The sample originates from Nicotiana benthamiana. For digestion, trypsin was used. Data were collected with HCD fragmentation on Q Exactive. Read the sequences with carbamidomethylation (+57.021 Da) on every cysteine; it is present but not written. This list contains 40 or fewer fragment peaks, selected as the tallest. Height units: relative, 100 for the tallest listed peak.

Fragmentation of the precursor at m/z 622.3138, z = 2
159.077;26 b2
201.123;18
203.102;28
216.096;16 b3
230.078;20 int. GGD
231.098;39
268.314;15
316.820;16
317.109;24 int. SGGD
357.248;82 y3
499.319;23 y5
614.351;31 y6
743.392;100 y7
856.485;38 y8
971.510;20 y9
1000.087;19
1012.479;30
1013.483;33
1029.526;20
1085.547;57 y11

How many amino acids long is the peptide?
Peptide length = 13 residues.

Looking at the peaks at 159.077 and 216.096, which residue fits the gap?
The observed gap, 57.019, agrees with the residue mass of glycine (G), 57.021.

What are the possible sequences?
ASGGDIEDAAPLK
Posterior probability: 99%

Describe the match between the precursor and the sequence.
Theory gives m/z 622.3119; the error is then +3.1 ppm.

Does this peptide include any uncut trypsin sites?
None were missed.